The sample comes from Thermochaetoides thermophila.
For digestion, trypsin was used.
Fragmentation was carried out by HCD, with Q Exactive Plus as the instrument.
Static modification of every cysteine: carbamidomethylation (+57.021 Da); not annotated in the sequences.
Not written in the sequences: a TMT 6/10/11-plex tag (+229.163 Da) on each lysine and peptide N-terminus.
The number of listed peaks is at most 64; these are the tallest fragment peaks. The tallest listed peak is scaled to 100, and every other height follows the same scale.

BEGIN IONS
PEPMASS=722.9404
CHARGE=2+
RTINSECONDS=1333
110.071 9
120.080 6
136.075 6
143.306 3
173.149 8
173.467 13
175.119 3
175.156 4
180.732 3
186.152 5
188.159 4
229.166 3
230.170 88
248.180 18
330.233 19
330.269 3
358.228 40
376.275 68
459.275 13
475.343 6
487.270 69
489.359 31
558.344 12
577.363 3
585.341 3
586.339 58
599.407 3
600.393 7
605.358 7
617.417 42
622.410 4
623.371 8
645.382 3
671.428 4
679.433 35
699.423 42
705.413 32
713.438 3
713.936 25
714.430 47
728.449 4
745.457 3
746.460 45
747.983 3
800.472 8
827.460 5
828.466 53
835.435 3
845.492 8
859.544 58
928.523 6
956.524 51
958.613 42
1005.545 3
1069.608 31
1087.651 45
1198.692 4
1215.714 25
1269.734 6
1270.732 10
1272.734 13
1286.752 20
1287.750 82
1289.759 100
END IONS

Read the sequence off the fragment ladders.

Precursor: m/z 722.9404; charge: 2+; neutral mass: 1443.866 Da.

y-ion series, C-terminus onward, starting at 19.018 (water plus a proton):
y1 376.275: +357.257 = K(+229.16)
y2 489.359: +113.084 = L/I
y3 617.417: +128.058 = Q
y4 746.460: +129.043 = E
y5 859.544: +113.084 = L/I
y6 958.613: +99.069 = V
y7 1087.651: +129.038 = E
Taking the last y ion from MH+ leaves 357.22 = Q with the terminal +229.16

With a proton (1.007) as the starting point, the b ladder from the N-terminus reads:
b1 358.228: +357.221 = Q with the terminal +229.16
b2 487.270: +129.042 = E
b3 586.339: +99.069 = V
b4 699.423: +113.084 = L/I
b5 828.466: +129.043 = E
b6 956.524: +128.058 = Q
b7 1069.608: +113.084 = L/I
Step from the final b ion to the whole peptide (MH+ - H2O): 357.25 = K(+229.16)

Match: QEVLEQLK, calculated mass 1443.870 Da. The masses do not tell L from I, so that choice is not read from the ladders.

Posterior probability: 0.99
Fragment ions:
  230.170 tag ion
  330.233 a1
  358.228 b1
  376.275 y1
  459.275 a2
  487.270 b2
  489.359 y2
  558.344 a3
  586.339 b3
  599.407 y3-H2O
  600.393 y3-NH3
  617.417 y3
  671.428 a4
  699.423 b4
  713.936 prec-H2O++
  714.430 prec-NH3++
  728.449 y4-H2O
  746.460 y4
  800.472 a5
  828.466 b5
  859.544 y5
  928.523 a6
  956.524 b6
  958.613 y6
  1069.608 b7
  1087.651 y7